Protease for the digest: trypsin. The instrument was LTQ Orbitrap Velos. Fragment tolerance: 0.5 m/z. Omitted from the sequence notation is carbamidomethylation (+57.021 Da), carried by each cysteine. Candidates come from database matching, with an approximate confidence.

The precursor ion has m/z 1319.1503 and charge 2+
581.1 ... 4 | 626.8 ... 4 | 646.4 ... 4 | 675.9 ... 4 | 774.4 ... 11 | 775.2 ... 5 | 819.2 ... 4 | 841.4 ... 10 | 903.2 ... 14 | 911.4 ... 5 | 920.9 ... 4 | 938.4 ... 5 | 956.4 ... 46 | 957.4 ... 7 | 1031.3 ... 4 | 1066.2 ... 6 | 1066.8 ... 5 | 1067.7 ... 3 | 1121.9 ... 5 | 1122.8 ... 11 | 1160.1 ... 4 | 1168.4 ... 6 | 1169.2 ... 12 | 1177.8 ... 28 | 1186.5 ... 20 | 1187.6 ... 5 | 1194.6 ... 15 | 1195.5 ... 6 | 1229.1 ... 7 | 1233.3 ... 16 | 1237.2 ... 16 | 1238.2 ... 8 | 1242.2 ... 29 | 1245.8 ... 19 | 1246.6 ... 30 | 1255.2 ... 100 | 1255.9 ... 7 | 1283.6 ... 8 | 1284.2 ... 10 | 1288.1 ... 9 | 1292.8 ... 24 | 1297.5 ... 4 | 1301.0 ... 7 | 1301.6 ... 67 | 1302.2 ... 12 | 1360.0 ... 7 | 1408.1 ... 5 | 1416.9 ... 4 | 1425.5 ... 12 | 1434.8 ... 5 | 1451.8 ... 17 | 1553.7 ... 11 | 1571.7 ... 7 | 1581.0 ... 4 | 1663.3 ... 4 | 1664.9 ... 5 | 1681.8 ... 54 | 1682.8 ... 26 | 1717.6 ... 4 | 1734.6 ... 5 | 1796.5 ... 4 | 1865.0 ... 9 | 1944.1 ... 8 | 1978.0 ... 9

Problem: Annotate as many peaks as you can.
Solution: 774.4 = y6+ | 1194.6 = y9+ | 1451.8 = y11+ | 1681.8 = y13+ | 1944.1 = y15+ | 581.1 = b5+ | 956.4 = b8+ | 1186.5 = b10+ | 1571.7 = b13+ | 1734.6 = b14+ | 1246.6 = b20++ | 1434.8 = y11-NH3+ | 1664.9 = y13-NH3+ | 938.4 = b8-H2O+ | 1168.4 = b10-H2O+ | 1297.5 = b11-NH3+ | 1425.5 = b12-H2O+ | 1553.7 = b13-H2O+ | 1237.2 = b20-H2O++ | 841.4 = b7+ or y13++ | 775.2 = y6+ iso1 | 957.4 = b8+ iso1 | 1187.6 = b10+ iso1 | 1195.5 = y9+ iso1 | 1682.8 = y13+ iso1

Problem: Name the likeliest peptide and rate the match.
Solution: HQEGEIFDTEKEKYEITEQRK [99%]